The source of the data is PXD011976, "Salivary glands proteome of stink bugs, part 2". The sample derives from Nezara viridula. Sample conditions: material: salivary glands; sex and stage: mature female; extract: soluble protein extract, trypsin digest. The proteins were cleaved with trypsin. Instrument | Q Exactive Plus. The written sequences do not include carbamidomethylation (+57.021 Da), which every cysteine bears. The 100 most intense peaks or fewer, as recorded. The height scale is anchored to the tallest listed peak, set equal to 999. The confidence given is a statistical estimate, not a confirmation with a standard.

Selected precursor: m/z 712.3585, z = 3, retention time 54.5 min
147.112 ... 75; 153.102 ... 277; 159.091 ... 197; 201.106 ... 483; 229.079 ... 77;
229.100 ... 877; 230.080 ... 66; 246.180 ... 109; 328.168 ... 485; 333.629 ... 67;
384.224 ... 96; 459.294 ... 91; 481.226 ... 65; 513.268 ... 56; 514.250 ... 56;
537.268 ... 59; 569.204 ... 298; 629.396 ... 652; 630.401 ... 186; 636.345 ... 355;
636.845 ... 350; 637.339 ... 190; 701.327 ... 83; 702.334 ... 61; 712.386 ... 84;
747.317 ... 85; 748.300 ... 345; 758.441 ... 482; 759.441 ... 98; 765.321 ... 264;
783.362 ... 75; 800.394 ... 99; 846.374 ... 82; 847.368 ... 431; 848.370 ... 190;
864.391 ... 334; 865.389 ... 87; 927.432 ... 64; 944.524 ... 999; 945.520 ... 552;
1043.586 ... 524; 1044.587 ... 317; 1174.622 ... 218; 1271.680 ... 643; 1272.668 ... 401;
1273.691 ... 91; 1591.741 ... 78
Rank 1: YM[Oxidation]NSGPVVPMVWEGLNVVK
Posterior probability: 99%
Molecular formula: C97H151N23O27S2
Theoretical neutral mass: 2134.0591 Da
Precursor mass error: -2.5 ppm
Share of listed intensity explained: 86%
Bond coverage: 11 of 18
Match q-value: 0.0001
Source protein: Nucleoside diphosphate kinase (NEZAVI_LOCUS5483, A0A9P0H2L0)
Protein positions: 67-85
Precursor neutral mass: 2134.054 Da
Labelled peaks:
mz,ion
944.524,y8
229.100,internal-PM
629.396,y6
1271.680,y11
945.520,y8 iso1
1043.586,y9
328.168,internal-VPM
201.106,internal-PM-28
758.441,y7
847.368,b8-17
636.345,y11^2+
636.845,y11^2+ iso1
748.300,b7-17
864.391,b8
1044.587,y9 iso1
569.204,b5
765.321,b7
1174.622,y10
159.091,imm. W
848.370,b8-17 iso1
630.401,y6 iso1
246.180,y2
800.394,b8-64
759.441,y7 iso1
384.224,internal-GLNV
459.294,y4
865.389,b8 iso1
747.317,b7-18
701.327,b7-64
846.374,b8-18
147.112,y1
702.334,b7-64 iso1
514.250,internal-PMVW